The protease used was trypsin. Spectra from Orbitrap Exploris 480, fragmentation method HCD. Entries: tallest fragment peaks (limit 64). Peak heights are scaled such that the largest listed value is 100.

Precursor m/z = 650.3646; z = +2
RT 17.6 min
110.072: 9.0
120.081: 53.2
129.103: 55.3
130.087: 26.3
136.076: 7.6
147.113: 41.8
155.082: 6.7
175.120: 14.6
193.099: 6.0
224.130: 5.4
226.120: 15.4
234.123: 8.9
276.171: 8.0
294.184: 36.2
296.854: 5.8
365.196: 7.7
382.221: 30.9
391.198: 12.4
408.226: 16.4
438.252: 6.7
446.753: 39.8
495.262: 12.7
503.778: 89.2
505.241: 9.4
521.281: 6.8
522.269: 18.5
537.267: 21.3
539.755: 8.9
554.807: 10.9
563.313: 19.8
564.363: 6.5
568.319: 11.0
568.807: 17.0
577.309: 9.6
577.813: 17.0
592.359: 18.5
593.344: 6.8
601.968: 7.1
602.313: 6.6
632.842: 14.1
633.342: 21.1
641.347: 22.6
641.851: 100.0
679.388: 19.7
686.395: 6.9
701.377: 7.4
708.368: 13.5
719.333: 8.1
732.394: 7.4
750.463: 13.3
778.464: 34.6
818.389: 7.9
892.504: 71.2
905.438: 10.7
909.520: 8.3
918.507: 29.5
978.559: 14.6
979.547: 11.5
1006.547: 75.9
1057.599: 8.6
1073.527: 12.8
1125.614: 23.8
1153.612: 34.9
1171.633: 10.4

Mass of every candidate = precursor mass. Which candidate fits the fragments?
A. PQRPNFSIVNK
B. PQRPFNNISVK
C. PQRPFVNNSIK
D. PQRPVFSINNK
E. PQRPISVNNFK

Chosen: E (PQRPISVNNFK). The number of matched b and y ions is 6 for A, 6 for B, 6 for C, 6 for D and 17 for E.

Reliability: 99%
What each peak is: F immonium (120.081), y1-H2O (129.103), y1-NH3 (130.087), y1 (147.113), b2 (226.120), y2-H2O (276.171), y2 (294.184), b3-NH3 (365.196), b3 (382.221), y3-NH3 (391.198), y3 (408.226), b8^2 (446.753), b9-NH3^2 (495.262), b9^2 (503.778), y4-NH3 (505.241), y4 (522.269), a5 (564.363), b10^2 (577.309), b5 (592.359), prec-NH3^2 (641.851), b6 (679.388), y6 (708.368), a7 (750.463), b7 (778.464), b8 (892.504), y8 (918.507), b9 (1006.547), a10 (1125.614), b10 (1153.612)